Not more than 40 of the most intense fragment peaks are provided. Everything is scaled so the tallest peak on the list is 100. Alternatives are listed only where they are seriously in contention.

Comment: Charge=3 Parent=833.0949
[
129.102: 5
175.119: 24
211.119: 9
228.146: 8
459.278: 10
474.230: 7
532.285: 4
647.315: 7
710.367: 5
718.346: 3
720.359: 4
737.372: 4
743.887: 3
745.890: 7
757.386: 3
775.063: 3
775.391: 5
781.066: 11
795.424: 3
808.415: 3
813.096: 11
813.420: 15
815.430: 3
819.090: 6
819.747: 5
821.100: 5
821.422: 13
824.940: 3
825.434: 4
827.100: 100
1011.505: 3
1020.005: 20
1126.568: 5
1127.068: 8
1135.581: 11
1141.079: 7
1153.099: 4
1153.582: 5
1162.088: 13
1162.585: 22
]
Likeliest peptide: ARPVSELEEQGLSREEIDQRR
Estimated probability: 90%
Modifications: none | Elemental formula: C102H173N35O38 | Calculated mass: 2496.2681 Da | Share of listed intensity explained: 64% | Protein's organism: Akkermansia muciniphila | Residues whose order the peaks leave open: A1-R2, P3-E8, Q10-D18, Q19-R20
Peaks accounted for:
[
129.102: 5 = unassigned
175.119: 24 = y1
211.119: 9 = b2-NH3
228.146: 8 = b2
459.278: 10 = y3
474.230: 7 = unassigned
532.285: 4 = unassigned
647.315: 7 = unassigned
710.367: 5 = unassigned
718.346: 3 = unassigned
720.359: 4 = unassigned
737.372: 4 = unassigned
743.887: 3 = y12++
745.890: 7 = unassigned
757.386: 3 = y19+++
775.063: 3 = unassigned
775.391: 5 = unassigned
781.066: 11 = unassigned
795.424: 3 = unassigned
808.415: 3 = y13++
813.096: 11 = unassigned
813.420: 15 = unassigned
815.430: 3 = unassigned
819.090: 6 = unassigned
819.747: 5 = unassigned
821.100: 5 = unassigned
821.422: 13 = unassigned
824.940: 3 = unassigned
825.434: 4 = unassigned
827.100: 100 = prec-H2O+++
1011.505: 3 = b9
1020.005: 20 = b18++
1126.568: 5 = y19-H2O++
1127.068: 8 = y19-NH3++
1135.581: 11 = y19++
1141.079: 7 = unassigned
1153.099: 4 = unassigned
1153.582: 5 = b20-NH3++
1162.088: 13 = b20++
1162.585: 22 = b20++ isotope
]

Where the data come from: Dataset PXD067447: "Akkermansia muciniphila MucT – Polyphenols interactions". This sample is of Akkermansia muciniphila ATCC BAA-835 origin. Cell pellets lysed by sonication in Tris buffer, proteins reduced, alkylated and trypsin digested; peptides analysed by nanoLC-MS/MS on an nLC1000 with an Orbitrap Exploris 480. Sample details: strain: MucT (ATCC BAA-835); material: cells; medium: basal medium; treatment: vehicle control; time: 12 h. Protease used: trypsin. Acquisition: HCD on Orbitrap Exploris 480.